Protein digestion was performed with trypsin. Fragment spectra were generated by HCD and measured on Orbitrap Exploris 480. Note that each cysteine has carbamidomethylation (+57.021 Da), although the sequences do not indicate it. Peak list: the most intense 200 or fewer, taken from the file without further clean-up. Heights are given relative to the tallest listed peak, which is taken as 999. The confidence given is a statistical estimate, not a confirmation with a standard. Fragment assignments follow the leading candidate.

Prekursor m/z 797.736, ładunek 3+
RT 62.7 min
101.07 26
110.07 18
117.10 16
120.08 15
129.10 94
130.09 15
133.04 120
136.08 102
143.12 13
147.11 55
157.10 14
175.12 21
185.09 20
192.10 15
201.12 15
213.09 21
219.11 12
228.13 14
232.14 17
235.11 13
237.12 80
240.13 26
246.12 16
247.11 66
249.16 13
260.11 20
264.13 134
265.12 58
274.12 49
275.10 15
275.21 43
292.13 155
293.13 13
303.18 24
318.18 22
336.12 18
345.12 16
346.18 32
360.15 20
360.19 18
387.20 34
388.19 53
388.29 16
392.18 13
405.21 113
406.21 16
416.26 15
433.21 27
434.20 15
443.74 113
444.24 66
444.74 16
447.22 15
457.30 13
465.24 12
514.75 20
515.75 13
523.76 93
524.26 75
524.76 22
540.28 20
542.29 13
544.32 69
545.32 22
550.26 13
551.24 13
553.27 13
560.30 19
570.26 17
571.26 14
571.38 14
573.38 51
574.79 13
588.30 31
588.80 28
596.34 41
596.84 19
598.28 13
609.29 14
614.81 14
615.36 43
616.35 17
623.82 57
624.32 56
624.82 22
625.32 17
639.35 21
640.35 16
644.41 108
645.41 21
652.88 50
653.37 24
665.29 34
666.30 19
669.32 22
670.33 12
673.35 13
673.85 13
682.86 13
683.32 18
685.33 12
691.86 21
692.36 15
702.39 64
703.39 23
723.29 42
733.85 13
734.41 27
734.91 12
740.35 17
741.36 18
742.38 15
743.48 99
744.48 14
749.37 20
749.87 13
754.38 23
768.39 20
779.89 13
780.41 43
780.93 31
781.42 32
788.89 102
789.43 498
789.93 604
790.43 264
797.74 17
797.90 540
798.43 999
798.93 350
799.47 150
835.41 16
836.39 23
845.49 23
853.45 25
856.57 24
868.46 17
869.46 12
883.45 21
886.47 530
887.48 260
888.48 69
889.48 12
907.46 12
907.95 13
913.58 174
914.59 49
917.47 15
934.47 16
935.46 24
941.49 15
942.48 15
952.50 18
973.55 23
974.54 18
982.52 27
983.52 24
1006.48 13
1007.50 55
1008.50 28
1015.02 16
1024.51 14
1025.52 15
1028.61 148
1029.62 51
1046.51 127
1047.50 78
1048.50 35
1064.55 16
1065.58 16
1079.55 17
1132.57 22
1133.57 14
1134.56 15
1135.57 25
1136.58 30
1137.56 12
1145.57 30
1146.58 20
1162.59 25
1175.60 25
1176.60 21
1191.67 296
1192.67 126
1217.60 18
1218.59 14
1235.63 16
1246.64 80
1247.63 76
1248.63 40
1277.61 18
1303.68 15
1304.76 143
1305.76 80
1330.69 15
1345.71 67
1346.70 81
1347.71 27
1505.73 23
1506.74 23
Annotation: 133.04 -> imm(C(cam)), 136.08 -> imm(Y), 175.12 -> y1, 232.14 -> y2, 237.12 -> a2, 240.13 -> internal PAA, 247.11 -> b2-H2O, 265.12 -> b2, 303.18 -> y3, 345.12 -> internal CPS, 346.18 -> b3-H2O, 416.26 -> y4, 443.74 -> y10 2+, 444.24 -> y10 2+ isotope, 444.74 -> y10 2+ 2nd isotope, 447.22 -> b4-H2O, 465.24 -> b4, 514.75 -> y11-H2O 2+, 523.76 -> y11 2+, 524.26 -> y11 2+ isotope, 524.76 -> y11 2+ 2nd isotope, 544.32 -> y6, 545.32 -> y6 isotope, 560.30 -> b5-H2O, 588.30 -> b11 2+, 588.80 -> b11 2+ isotope, 614.81 -> b12-H2O 2+, 615.36 -> y7, 623.82 -> b12 2+, 624.32 -> b12 2+ isotope, 624.82 -> b12 2+ 2nd isotope, 702.39 -> y8, 703.39 -> y8 isotope, 741.36 -> y16-H2O 2+, 797.74 -> precursor 3+, 868.46 -> y10-H2O, 886.47 -> y10, 887.48 -> y10 isotope, 888.48 -> y10 2nd isotope, 889.48 -> y10 3rd isotope, 1007.50 -> b9, 1008.50 -> b9 isotope, 1046.51 -> y11, 1047.50 -> y11 isotope, 1048.50 -> y11 2nd isotope, 1145.57 -> y12, 1146.58 -> y12 isotope, 1175.60 -> b11, 1176.60 -> b11 isotope, 1246.64 -> b12, 1247.63 -> b12 isotope, 1248.63 -> b12 2nd isotope, 1345.71 -> b13, 1346.70 -> b13 isotope, 1347.71 -> b13 2nd isotope, 1505.73 -> b14, 1506.74 -> b14 isotope
Matches: {"YTVTIEKGDPAAVCPSSAGAIAGR": "99%"}
Molecular formula: C102H167N29O35S | Monoisotopic mass: 2390.1900 Da | Bonds covered: 14 of 23 | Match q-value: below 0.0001 | Precursor neutral mass: 2390.186 Da
Probably co-isolated: QYIYDGLVAGQIKK/2 at m/z 798.45, with 147.11 -> y1, 275.21 -> y2, 292.13 -> b2, 388.29 -> y3, 405.21 -> b3, 573.38 -> y5, 743.48 -> y7, 913.58 -> y9, 1028.61 -> y10, 1191.67 -> y11, 1304.76 -> y12